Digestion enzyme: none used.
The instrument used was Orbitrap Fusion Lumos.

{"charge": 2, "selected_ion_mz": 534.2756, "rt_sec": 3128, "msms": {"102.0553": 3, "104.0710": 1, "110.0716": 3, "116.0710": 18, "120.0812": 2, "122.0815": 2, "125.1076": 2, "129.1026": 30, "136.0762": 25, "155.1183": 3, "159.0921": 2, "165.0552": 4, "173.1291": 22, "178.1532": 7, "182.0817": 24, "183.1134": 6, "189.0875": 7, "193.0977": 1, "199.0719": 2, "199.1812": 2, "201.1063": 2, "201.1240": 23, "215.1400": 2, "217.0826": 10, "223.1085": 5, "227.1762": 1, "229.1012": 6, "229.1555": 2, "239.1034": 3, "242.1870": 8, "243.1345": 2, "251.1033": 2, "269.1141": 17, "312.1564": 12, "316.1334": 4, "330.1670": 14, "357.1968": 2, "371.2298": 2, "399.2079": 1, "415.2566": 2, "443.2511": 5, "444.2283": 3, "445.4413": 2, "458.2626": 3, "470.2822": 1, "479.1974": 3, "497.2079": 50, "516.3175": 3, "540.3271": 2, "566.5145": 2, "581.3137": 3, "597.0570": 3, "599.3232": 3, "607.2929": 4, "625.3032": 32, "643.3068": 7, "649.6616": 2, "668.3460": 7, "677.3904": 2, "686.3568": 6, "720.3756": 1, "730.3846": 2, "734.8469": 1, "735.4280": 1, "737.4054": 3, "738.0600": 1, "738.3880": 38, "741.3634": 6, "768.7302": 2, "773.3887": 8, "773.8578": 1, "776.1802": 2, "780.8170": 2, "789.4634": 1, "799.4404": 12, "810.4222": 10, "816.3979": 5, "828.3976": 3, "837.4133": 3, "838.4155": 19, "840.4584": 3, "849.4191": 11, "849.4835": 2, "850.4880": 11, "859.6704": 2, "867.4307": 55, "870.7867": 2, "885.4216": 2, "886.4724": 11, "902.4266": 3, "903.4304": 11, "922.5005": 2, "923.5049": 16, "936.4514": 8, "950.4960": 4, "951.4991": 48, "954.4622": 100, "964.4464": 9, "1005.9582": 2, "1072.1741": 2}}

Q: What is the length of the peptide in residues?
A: Residues: 9.

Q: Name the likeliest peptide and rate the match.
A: LSELKPMSY, very strong, 99%

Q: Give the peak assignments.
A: 954.4622 = y8, 867.4307 = y7, 497.2079 = y4, 738.3880 = y6, 625.3032 = y5, 136.0762 = immonium Y, 182.0817 = y1, 201.1240 = b2, 173.1291 = a2, 269.1141 = y2, 330.1670 = b3, 799.4404 = b7, 312.1564 = b3-H2O, 849.4191 = y7-H2O, 886.4724 = b8, 217.0826 = SE internal, 936.4514 = y8-H2O, 242.1870 = LK internal, 189.0875 = SE-CO internal, 229.1012 = PM internal, 183.1134 = b2-H2O, 443.2511 = b4, 316.1334 = PMS internal, 607.2929 = y5-H2O, 479.1974 = y4-H2O, 102.0553 = immonium E, 458.2626 = SELK internal, 444.2283 = KPMS internal, 251.1033 = y2-H2O, 371.2298 = ELK internal, 199.0719 = SE-H2O internal, 215.1400 = EL-CO internal, 201.1063 = PM-CO internal, 243.1345 = EL internal, 357.1968 = KPM internal, 415.2566 = a4, 470.2822 = LKPM internal, 720.3756 = y6-H2O